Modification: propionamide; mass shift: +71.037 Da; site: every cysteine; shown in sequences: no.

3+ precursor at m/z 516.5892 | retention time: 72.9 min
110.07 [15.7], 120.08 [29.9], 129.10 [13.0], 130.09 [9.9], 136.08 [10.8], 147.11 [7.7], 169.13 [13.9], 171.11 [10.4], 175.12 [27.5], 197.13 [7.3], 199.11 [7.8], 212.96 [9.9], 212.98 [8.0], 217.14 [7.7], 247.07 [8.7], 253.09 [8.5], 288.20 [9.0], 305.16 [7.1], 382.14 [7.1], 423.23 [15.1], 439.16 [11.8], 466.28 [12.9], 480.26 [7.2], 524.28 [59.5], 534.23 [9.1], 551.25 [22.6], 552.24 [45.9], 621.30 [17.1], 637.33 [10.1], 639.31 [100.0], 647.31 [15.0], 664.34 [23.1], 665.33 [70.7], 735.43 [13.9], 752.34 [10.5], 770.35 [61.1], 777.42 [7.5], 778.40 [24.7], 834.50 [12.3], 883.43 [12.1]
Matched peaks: y1 +R (175.12) | y3 +TF (423.23) | y4 +T (524.28) | y5 +D (639.31) | y6 +M (770.35) | y7 +L (883.43) | b2 +N[+0.9840]H (253.09) | b3 +E (382.14) | b4 +G (439.16) | b5 +L (552.24) | b6 +L (665.33) | b7 +L (778.40) | y2-NH3 (305.16) | y5-H2O (621.30) | y6-H2O (752.34) | b5-H2O (534.23) | b6-H2O (647.31) | a6 (637.33) | internal GL (171.11) | internal MD (247.07) | immonium H (110.07) | immonium F (120.08)
Ranking:
- N[+0.9840]HEGLLLMDTTFR	high
Precursor error: +0.5 ppm | Share of listed intensity explained: 74% | Bond coverage: 10 of 12 | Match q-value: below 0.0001 | Source protein: Pyruvate carboxylase, mitochondrial (PC, Q29RK2) | Protein positions: 559-571 | Neutral mass: 1546.746 Da | Stretches of unproven order: N1-H2, T11-F12

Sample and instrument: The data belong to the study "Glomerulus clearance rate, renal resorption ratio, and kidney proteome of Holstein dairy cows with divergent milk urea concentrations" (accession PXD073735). Species sampled: Bos taurus. Recorded for this sample: strain: German Holstein; material: kidney cortex and medulla; medium: total mixed ration, 15% crude protein. Protease used: trypsin. Mass spectrometer used: Q Exactive HF.